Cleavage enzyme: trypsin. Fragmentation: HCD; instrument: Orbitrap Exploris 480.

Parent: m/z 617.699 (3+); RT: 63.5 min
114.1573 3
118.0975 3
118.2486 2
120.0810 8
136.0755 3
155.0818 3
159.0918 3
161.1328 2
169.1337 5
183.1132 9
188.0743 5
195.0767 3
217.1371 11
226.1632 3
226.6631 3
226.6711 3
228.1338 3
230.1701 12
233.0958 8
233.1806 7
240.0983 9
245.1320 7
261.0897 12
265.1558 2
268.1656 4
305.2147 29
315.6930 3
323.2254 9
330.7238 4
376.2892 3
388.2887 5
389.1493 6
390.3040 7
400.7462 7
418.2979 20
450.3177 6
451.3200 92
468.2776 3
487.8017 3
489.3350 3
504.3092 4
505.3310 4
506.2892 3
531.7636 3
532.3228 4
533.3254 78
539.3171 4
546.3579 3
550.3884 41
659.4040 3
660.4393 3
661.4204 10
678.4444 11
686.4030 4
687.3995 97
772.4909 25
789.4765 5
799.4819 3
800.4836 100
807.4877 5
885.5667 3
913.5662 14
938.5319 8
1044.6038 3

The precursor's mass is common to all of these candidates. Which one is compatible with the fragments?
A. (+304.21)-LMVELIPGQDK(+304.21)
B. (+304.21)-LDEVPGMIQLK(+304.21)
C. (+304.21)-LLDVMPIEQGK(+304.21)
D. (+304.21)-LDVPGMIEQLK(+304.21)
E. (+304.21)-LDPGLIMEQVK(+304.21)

(+304.21)-LDPGLIMEQVK(+304.21), labeled E. Compare the matched b and y ions: 3 for A, 4 for B, 3 for C, 4 for D and 12 for E.

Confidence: 0.99
Labelled peaks: y1 451.3200; y1(2+) 226.1632; y2 550.3884; y3 678.4444; y4 807.4877; y5 938.5319; b1 418.2979; b2 533.3254; b4 687.3995; b5 800.4836; b6 913.5662; b7 1044.6038; y3-18 660.4393; y3-17 661.4204; y4-18 789.4765; a1 390.3040; a2 505.3310; a4 659.4040; a5 772.4909; a6 885.5667; internal-PG 155.0818; internal-IM-28 217.1371; internal-QV 228.1338; internal-ME-28 233.0958; internal-IM 245.1320; internal-ME 261.0897; internal-PGL 268.1656; internal-MEQ 389.1493; tag ion 305.2147